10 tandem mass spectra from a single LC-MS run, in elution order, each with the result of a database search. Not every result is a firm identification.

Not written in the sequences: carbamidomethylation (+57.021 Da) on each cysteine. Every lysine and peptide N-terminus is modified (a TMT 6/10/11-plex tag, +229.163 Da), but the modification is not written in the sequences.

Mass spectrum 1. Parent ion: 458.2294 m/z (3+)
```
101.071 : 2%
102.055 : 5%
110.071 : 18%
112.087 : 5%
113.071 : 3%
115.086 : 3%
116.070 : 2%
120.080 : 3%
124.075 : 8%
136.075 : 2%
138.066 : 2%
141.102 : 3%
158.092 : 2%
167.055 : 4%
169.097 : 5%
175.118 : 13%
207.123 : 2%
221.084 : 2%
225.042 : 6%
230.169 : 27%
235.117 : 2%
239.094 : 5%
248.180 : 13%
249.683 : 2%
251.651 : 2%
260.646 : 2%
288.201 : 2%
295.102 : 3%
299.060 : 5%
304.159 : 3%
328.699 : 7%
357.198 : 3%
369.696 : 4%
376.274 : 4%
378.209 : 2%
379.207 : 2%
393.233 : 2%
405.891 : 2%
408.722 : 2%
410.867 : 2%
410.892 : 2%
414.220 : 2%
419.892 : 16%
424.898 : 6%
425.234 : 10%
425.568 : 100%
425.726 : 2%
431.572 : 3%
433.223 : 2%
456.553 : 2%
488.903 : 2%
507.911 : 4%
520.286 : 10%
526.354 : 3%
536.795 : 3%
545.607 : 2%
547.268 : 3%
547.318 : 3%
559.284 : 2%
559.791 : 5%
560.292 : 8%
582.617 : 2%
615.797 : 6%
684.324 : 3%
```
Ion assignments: none
Candidates, best first: no peptide assigned

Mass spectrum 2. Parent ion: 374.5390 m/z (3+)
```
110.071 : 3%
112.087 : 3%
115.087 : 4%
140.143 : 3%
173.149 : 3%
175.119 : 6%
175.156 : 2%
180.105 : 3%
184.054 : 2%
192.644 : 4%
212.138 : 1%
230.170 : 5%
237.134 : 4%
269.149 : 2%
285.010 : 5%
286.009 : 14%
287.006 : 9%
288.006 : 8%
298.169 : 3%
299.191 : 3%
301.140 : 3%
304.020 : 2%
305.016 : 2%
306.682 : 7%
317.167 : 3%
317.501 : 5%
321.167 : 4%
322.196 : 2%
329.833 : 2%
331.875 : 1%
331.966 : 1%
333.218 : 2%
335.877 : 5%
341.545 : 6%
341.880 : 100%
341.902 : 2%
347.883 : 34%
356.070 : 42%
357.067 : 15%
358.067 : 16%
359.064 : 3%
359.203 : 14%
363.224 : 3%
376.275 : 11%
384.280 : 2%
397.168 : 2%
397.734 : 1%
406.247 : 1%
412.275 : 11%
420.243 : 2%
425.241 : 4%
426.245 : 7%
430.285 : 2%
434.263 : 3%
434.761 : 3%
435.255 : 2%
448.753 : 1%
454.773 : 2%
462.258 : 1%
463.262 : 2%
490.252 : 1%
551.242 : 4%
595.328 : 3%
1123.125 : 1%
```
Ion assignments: 175.119 y1; 359.203 y3; 180.105 y3(2+); 306.682 y5(2+); 363.224 y6(2+); 397.168 b1; 595.328 y5-17; 298.169 y5-17(2+); 412.275 b2-98; 333.218 b4-98(2+); 341.880 precursor-98(3+); 112.087 immonium R-17; 230.170 tag ion
Candidates, best first:
1) S(ph)LPRPSR [45%]
2) other [55%]

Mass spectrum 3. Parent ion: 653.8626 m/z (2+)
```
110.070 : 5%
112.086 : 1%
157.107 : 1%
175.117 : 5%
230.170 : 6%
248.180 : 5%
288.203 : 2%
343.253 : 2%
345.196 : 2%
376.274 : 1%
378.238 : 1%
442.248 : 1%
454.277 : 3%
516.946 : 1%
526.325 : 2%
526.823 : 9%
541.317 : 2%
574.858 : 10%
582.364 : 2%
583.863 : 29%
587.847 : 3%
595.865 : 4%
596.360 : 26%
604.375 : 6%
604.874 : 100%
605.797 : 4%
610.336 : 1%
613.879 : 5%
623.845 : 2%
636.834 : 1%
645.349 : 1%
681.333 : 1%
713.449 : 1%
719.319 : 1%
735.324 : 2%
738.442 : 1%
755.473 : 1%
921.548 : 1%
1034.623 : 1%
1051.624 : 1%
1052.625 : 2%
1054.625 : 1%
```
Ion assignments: 175.117 y1; 288.203 y2; 343.253 b1; 755.473 b4; 378.238 b4(2+); 157.107 y1-18; 454.277 y4-98; 738.442 b4-17; 921.548 b6-98; 1034.623 b7-98; 604.874 precursor-98(2+); 645.349 precursor-17(2+); 112.086 immonium R-17; 230.170 tag ion
Candidates, best first:
1) LQQRPS(ph)LR [60%]
2) other [40%]

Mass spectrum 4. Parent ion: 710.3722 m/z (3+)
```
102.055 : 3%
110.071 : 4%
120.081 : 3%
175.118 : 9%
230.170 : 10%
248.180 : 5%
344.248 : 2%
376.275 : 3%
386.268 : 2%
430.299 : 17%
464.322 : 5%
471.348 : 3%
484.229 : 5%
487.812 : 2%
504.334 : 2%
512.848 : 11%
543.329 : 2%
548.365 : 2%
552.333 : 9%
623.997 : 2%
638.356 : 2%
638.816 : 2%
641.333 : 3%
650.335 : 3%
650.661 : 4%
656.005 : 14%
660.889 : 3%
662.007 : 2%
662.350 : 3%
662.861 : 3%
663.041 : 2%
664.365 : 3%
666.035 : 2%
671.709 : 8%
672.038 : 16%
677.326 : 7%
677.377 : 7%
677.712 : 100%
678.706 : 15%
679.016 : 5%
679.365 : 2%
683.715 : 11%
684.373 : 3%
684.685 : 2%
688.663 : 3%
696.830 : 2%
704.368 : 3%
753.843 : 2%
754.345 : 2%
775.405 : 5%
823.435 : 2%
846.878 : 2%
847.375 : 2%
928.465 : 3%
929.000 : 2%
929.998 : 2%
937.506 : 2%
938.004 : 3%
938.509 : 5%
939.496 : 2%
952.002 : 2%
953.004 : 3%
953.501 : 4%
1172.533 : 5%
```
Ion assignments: 175.118 y1; 430.299 y5(2+); 487.812 y6(2+); 552.333 y7(2+); 638.356 y9(2+); 386.268 b1; 543.329 y7-18(2+); 823.435 y13-98(2+); 928.465 b7-98; 1172.533 b9-98; 929.000 b13-98(2+); 677.712 precursor-98(3+); 704.368 precursor-18(3+); 471.348 internal LK; 102.055 immonium E; 230.170 tag ion
Candidates, best first:
1) RTAS(ph)EGDEDITLKR [45%]
2) RT(ph)ASEGDEDITLKR [25%]
3) other [30%]

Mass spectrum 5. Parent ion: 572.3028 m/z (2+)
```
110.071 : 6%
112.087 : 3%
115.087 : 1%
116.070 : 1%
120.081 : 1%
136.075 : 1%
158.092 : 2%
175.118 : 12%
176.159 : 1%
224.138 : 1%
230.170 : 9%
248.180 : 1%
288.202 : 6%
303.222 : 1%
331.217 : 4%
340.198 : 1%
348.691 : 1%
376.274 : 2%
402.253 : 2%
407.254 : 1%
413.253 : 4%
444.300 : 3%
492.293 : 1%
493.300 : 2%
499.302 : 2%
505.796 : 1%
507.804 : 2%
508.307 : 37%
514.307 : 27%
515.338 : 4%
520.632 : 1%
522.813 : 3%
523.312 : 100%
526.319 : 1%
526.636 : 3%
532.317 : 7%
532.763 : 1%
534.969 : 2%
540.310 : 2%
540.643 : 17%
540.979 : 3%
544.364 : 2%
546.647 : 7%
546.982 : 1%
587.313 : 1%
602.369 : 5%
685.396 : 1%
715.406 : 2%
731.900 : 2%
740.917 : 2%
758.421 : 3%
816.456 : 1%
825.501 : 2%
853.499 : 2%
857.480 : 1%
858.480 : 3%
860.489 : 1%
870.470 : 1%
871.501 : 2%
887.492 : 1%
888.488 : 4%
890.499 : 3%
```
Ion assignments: 175.118 y1; 288.202 y2; 331.217 b1; 402.253 b2; 515.338 b3; 602.369 b4; 158.092 y1-17; 715.406 y7-98; 758.421 b6-98; 871.501 b7-98; 303.222 a1; 523.312 precursor-98(2+); 112.087 immonium R-17; 230.170 tag ion
Candidates, best first:
1) TALSSS(ph)LR [50%]
2) TALSS(ph)SLR [30%]
3) other [20%]

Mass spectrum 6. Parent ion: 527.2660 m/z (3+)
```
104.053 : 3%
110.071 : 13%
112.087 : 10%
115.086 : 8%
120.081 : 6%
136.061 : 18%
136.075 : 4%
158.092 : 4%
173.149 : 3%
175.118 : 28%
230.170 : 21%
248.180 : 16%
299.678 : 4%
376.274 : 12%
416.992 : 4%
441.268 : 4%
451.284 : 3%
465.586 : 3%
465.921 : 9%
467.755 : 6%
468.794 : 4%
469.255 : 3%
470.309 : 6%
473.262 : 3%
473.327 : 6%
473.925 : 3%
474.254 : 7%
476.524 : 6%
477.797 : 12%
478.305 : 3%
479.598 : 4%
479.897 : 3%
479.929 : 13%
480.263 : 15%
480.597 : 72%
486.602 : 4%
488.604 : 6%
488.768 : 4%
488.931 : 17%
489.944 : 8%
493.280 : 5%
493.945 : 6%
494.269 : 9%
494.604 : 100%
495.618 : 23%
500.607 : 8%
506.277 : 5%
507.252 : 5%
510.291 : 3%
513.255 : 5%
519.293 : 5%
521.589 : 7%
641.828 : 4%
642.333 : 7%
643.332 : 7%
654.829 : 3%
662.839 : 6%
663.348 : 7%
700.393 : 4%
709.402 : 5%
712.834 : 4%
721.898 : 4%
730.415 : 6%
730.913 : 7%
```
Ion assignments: none
Candidates, best first: not identified

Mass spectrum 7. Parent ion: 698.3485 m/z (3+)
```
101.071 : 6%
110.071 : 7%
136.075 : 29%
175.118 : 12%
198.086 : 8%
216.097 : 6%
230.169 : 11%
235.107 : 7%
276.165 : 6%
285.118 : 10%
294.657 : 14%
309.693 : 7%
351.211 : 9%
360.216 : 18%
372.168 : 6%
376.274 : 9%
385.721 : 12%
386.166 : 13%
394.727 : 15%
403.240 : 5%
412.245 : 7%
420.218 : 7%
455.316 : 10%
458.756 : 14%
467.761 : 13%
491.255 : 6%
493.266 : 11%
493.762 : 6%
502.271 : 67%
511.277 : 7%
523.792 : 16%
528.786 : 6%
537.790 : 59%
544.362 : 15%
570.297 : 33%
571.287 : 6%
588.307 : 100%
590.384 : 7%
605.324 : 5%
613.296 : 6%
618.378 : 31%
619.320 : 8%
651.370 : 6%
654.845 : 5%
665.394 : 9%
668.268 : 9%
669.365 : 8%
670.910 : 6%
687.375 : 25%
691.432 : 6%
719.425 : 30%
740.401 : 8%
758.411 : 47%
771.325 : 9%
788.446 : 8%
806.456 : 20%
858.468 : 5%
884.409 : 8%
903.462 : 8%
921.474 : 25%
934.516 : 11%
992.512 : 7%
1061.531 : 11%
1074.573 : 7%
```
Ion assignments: none
Candidates, best first: none found

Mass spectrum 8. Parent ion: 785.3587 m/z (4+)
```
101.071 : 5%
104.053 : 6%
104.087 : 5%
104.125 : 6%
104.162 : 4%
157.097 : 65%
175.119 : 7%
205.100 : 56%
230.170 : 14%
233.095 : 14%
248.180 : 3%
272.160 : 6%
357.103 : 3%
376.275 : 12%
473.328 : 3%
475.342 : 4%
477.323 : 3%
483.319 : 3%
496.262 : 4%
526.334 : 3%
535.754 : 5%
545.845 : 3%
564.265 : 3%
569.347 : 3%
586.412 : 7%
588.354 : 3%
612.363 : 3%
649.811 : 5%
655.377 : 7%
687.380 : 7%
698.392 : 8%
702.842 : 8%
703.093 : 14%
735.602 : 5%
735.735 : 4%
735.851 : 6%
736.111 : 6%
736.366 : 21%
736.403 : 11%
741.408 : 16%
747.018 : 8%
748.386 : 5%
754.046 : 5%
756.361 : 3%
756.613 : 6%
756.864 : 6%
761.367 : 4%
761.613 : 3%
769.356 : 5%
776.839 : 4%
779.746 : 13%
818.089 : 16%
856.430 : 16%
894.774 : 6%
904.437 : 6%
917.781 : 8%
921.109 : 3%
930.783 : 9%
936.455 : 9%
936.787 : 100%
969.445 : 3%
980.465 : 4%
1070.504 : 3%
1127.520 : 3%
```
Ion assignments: none
Candidates, best first: none found

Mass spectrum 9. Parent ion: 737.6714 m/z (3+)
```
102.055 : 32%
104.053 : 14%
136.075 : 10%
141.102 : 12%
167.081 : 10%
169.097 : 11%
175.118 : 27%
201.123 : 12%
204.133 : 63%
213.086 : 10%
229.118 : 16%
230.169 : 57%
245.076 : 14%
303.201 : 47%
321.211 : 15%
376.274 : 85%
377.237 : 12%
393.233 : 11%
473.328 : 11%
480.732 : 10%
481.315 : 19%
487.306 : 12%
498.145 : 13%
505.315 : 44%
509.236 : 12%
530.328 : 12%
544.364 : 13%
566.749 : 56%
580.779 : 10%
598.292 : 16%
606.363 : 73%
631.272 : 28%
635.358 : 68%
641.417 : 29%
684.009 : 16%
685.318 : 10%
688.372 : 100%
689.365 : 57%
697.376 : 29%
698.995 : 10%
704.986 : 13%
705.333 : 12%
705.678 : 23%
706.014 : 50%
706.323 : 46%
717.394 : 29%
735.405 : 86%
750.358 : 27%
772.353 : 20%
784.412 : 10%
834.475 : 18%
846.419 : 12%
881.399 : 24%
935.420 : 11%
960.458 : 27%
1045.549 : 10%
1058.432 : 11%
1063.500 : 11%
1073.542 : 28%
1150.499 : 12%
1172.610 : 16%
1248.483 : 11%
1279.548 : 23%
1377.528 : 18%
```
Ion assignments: 376.274 y1; 505.315 y2; 606.363 y3; 735.405 y4; 834.475 y5; 393.233 b1; 635.358 b3; 1248.483 b8; 1377.528 b9; 487.306 y2-18; 717.394 y4-18; 1150.499 b8-98; 1279.548 b9-98; 102.055 immonium E; 136.075 immonium Y; 230.169 tag ion
Candidates, best first:
1) YLETS(ph)DDDEVETEK [60%]
2) YLET(ph)SDDDEVETEK [40%]

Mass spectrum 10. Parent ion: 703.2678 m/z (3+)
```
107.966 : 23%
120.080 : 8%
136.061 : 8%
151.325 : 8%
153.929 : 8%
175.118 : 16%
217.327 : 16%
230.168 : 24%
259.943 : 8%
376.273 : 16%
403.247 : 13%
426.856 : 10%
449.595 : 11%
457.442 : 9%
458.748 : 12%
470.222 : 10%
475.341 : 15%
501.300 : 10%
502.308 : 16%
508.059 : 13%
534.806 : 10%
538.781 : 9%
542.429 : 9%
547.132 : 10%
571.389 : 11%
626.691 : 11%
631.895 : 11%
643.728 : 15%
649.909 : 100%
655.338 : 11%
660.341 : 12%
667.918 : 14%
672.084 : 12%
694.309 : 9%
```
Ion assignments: none
Candidates, best first: no peptide assigned

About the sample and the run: The biological source of the sample is Danio rerio. Sample conditions: material: liver; extract: IMAC phosphopeptide enrichment; tmt mix: wild type and elovl6 knockout livers. Protease: trypsin. The fragmentation method was HCD, and the measurements were made on Q Exactive Plus.